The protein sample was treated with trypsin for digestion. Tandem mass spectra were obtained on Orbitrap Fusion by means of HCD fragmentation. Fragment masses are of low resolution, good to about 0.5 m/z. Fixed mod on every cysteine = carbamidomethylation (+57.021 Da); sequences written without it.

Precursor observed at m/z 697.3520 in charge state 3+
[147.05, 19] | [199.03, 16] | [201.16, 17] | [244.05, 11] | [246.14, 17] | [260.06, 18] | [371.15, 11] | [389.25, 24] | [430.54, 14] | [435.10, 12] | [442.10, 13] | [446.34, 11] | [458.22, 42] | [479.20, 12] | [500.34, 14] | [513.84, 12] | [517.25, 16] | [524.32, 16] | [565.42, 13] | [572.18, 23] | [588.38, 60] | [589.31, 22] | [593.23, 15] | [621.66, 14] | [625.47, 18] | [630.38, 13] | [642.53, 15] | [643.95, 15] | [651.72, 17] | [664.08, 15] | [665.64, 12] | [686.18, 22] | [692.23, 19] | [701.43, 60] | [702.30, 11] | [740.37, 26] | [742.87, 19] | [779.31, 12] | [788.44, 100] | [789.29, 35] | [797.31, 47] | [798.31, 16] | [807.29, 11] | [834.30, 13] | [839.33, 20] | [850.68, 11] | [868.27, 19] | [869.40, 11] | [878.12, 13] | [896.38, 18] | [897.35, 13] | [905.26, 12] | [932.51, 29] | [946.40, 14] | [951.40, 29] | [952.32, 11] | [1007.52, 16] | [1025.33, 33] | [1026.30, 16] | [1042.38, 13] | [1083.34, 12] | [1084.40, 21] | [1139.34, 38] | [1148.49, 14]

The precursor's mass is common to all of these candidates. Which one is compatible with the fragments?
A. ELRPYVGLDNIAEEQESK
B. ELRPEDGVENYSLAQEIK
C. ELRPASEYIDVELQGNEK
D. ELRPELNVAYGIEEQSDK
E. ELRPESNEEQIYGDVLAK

Option B, ELRPEDGVENYSLAQEIK.

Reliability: very strong
Fragment annotation:
| m/z | ion |
|---|---|
| 147.05 | y1 |
| 260.06 | y2 |
| 389.25 | y3 |
| 517.25 | y4 |
| 588.38 | y5 |
| 701.43 | y6 |
| 788.44 | y7 |
| 951.40 | y8 |
| 625.47 | b5 |
| 740.37 | b6 |
| 797.31 | b7 |
| 896.38 | b8 |
| 1025.33 | b9 |
| 1139.34 | b10 |
| 651.72 | b11^2+ |
| 479.20 | b4-17 |
| 779.31 | b7-18 |
| 589.31 | y5 iso1 |
| 702.30 | y6 iso1 |
| 789.29 | y7 iso1 |
| 798.31 | b7 iso1 |
| 952.32 | y8 iso1 |
| 1026.30 | b9 iso1 |